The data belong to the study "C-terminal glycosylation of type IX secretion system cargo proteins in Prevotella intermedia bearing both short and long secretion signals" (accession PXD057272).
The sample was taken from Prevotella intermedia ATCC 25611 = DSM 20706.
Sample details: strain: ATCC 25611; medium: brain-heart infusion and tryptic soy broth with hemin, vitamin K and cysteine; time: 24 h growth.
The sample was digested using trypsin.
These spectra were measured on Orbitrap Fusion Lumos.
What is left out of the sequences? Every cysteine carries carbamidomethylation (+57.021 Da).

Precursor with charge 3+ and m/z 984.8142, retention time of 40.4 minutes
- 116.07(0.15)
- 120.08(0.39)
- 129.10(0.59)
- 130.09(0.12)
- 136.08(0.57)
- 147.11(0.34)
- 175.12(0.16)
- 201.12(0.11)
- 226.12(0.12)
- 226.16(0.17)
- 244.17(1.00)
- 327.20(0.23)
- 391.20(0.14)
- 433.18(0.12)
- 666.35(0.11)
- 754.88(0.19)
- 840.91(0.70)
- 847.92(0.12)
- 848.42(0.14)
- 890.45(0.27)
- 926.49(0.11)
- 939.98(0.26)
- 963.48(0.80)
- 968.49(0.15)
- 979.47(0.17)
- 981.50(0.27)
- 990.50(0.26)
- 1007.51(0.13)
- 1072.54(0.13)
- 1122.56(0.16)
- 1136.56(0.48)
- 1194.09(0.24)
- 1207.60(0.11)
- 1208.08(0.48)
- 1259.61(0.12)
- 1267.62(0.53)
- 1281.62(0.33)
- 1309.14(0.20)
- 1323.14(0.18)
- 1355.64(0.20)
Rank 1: TREQCGPALRPIEGDVVTYEE[Methyl]FM[Oxidation]PK
Posterior probability: 35%
Neutral mass: 2951.421 Da
Peak annotations: 147.11 -> y1+, 244.17 -> y2+, 391.20 -> y3+, 754.88 -> b13++, 840.91 -> b15++, 890.45 -> b16++, 939.98 -> b17++, 990.50 -> b18++, 1136.56 -> b20++, 1208.08 -> b21++, 1281.62 -> b22++, 129.10 -> y1-H2O+, 130.09 -> y1-NH3+, 226.16 -> y2-H2O+, 327.20 -> y3-CH4SO+, 981.50 -> b18-H2O++, 963.48 -> parent-CH4SO+++, 201.12 -> int(VT), 226.12 -> int(GPA), 120.08 -> immonium F, 136.08 -> immonium Y